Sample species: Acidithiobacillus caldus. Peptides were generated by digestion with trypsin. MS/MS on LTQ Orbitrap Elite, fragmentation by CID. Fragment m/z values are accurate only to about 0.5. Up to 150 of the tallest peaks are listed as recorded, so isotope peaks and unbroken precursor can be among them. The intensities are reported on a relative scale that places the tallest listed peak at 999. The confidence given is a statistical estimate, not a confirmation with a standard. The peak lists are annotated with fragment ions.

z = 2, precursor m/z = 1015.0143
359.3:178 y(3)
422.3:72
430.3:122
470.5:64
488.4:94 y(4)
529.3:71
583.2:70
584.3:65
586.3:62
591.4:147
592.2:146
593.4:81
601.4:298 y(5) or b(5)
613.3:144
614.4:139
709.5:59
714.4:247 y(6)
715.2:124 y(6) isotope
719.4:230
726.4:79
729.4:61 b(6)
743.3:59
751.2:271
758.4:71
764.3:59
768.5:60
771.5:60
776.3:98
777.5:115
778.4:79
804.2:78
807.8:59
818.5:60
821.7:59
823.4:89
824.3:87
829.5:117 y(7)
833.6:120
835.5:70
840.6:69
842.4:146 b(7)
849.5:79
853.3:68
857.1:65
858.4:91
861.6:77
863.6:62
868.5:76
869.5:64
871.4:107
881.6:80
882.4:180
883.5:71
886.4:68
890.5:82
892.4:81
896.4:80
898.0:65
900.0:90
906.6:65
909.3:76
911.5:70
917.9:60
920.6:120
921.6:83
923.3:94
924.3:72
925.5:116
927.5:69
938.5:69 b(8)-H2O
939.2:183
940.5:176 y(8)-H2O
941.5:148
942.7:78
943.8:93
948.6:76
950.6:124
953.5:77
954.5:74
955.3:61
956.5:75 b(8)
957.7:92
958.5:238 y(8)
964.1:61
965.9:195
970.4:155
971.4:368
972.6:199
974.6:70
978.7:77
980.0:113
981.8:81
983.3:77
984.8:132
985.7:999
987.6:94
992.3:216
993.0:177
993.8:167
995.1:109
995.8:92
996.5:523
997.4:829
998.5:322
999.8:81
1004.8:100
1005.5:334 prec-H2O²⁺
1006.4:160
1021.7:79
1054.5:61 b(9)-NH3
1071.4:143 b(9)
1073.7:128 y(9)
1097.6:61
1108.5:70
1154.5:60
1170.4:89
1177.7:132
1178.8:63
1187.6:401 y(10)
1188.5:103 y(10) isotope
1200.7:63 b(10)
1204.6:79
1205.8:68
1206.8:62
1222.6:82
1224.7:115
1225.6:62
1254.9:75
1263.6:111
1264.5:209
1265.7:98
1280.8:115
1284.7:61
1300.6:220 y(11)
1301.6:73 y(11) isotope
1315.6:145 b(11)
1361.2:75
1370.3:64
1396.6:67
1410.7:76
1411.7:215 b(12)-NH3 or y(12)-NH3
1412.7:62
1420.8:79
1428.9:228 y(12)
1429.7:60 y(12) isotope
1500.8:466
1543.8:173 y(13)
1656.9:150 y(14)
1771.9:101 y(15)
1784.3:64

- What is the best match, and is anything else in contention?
  KEDLDQLNDEDILELAR
Chance of being right: 0.99

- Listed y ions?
  y3, y4, y6, y7, y8, y9, y10, y11, y12, y13, y14 and y15.

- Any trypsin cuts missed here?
  Missed cleavages: 1; C-terminal to K1.